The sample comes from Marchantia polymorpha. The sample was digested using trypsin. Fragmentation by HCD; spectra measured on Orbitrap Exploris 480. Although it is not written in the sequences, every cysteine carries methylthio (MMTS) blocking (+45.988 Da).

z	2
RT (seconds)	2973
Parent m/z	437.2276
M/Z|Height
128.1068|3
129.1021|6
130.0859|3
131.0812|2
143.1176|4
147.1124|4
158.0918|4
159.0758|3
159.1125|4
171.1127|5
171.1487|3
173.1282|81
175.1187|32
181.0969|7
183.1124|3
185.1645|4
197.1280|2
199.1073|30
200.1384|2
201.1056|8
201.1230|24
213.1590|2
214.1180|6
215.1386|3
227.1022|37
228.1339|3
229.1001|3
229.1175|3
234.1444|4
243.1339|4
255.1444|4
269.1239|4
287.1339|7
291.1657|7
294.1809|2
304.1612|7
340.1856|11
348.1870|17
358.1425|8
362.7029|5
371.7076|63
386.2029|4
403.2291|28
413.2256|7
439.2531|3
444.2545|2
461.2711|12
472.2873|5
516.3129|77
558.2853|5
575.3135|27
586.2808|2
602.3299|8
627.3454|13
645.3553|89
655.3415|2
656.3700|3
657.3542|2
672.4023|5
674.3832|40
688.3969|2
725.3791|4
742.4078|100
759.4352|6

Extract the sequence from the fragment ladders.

Precursor neutral mass is 872.441 Da (m/z 437.2276, charge state 2+).

Beginning at water plus a proton (19.018), read the y ions from the C-terminus:
y1 175.1187: +156.1009 = R
y2 304.1612: +129.0425 = E
y3 403.2291: +99.0679 = V
y4 516.3129: +113.0838 = L/I
y5 645.3553: +129.0424 = E
y6 742.4078: +97.0525 = P
Step from the last y ion to MH+: 131.04 = M

The b ladder begins at 1.007 (a proton) and is read from the N-terminus:
b2 229.1001: +228.0928 = a gap that fits D + L/I, or E + V, or M + P, or N + N (order open)
b3 358.1425: +129.0424 = E

The peptide in the match is MPEIVER, at 872.443 Da by calculation. The mass differences alone cannot distinguish L from I.

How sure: 0.99
Peak identities: y1-NH3 at 158.09; y1 at 175.12; internal IV-CO at 185.16; internal PE-CO at 199.11; a2 at 201.11; internal VE-CO at 201.12; internal IV at 213.16; internal EI-CO at 215.14; internal PE at 227.10; b2 at 229.10; internal VE at 229.12; internal EI at 243.13; y2-NH3 at 287.13; y2 at 304.16; internal PEI at 340.19; b3 at 358.14; y6-H2O^2+ at 362.70; y6^2+ at 371.71; y3-NH3 at 386.20; y3 at 403.23; internal PEIV at 439.25; y4 at 516.31; y5-H2O at 627.35; y5 at 645.36; y6-NH3 at 725.38; y6 at 742.41